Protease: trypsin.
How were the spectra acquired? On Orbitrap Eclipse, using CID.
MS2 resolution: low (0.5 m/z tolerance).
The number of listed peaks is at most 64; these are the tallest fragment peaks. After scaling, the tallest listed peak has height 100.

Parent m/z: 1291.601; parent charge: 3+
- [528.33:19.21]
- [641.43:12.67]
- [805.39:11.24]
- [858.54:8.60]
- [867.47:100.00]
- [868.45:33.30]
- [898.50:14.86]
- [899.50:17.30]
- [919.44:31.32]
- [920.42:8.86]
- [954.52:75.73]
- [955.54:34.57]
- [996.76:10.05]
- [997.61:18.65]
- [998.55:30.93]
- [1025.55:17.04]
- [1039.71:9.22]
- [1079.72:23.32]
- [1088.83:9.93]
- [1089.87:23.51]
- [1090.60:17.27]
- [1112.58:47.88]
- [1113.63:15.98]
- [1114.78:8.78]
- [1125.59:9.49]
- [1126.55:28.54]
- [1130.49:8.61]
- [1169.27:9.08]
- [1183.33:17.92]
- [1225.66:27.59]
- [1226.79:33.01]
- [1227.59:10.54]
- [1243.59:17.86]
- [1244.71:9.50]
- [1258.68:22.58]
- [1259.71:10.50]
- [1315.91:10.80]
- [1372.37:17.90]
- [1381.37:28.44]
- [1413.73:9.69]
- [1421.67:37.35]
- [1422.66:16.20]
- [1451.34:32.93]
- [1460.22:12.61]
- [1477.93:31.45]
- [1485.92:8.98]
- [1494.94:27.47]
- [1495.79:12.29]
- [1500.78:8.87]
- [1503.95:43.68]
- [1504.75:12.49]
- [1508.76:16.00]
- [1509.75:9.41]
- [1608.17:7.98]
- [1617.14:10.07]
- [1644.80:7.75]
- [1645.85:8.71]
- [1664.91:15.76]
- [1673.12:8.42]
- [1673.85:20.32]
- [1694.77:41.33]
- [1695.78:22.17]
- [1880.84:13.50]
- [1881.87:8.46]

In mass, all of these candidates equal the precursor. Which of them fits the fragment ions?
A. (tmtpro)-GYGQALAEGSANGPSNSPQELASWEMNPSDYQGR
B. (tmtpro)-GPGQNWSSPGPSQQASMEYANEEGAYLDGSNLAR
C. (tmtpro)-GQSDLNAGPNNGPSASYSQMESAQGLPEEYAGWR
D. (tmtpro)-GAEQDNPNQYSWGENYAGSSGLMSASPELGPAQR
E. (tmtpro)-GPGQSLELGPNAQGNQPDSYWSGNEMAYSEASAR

It is D, (tmtpro)-GAEQDNPNQYSWGENYAGSSGLMSASPELGPAQR.

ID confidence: secure
Peaks accounted for: 528.33: y5 | 641.43: y6 | 805.39: b5 | 858.54: y18(2+) | 867.47: y8 | 868.45: y8 M+1 | 919.44: b6 | 920.42: b6 M+1 | 954.52: y9 | 955.54: y9 M+1 | 1025.55: y10 | 1112.58: y11 | 1113.63: y11 M+1 | 1130.49: b8 | 1183.33: y23(2+) | 1225.66: y12-H2O | 1226.79: y24(2+) | 1243.59: y12 | 1244.71: y12 M+1 | 1258.68: b9 | 1259.71: b9 M+1 | 1315.91: b22(2+) | 1372.37: y26(2+) or b23-H2O(2+) | 1381.37: b23(2+) | 1413.73: y14 | 1421.67: b10 | 1422.66: b10 M+1 | 1451.34: b25-H2O(2+) | 1460.22: b25(2+) | 1477.93: y28(2+) | 1500.78: y15 | 1503.95: b26(2+) | 1508.76: b11 | 1509.75: b11 M+1 | 1617.14: b28(2+) | 1644.80: y17 | 1645.85: y17 M+1 | 1673.12: b29(2+) | 1694.77: b12 | 1695.78: b12 M+1 | 1880.84: b14 | 1881.87: b14 M+1